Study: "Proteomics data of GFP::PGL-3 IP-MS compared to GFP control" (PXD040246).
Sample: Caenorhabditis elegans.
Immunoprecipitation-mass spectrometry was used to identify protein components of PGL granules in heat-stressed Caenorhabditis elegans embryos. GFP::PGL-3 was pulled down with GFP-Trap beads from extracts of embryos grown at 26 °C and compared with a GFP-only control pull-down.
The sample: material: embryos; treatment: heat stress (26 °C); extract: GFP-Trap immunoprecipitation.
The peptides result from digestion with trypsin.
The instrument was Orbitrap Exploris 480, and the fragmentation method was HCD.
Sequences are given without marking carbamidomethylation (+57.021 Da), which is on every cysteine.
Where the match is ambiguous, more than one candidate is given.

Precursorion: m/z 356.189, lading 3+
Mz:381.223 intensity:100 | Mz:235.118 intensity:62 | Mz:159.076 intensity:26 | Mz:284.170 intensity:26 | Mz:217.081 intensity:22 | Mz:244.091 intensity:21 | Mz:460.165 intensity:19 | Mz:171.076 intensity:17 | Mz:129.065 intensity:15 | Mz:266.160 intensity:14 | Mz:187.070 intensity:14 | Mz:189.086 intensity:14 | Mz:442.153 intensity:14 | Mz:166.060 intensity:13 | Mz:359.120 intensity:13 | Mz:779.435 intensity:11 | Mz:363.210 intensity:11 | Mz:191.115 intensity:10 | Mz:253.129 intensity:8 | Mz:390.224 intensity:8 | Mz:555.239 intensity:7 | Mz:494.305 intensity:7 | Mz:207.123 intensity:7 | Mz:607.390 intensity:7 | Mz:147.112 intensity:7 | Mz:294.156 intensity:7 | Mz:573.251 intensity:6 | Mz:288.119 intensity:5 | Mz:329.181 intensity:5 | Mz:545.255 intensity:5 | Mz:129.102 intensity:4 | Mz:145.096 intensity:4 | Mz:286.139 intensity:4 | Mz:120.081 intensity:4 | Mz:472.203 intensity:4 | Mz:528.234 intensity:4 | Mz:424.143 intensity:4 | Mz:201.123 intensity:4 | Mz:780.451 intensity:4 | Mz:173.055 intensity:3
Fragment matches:
147.112 → y1
284.170 → y2
381.223 → y3
191.115 → y3^2
494.305 → y4
607.390 → y5
779.435 → y7
390.224 → y7^2
217.081 → b2
288.119 → b3
460.165 → b5
573.251 → b6
129.102 → y1-H2O
266.160 → y2-H2O
363.210 → y3-H2O
442.153 → b5-H2O
555.239 → b6-H2O
189.086 → a2
545.255 → a6
129.065 → AG internal
159.076 → DA-CO internal
173.055 → GD internal
187.070 → DA internal
207.123 → PH-CO internal
235.118 → PH internal
244.091 → DAG internal
286.139 → GDL internal
359.120 → DAGD internal
Best match: TDAGDLIPHK
Confidence in the match: very high
Runners-up: none in contention
Mods: none
Explained intensity: 86%
Cleavages seen: 7 of 9
Protein match: Protein sepa-1 (sepa-1, G5EC37)
Position in protein: 47-56
Residues whose order the peaks leave open: T1-D2, G4-D5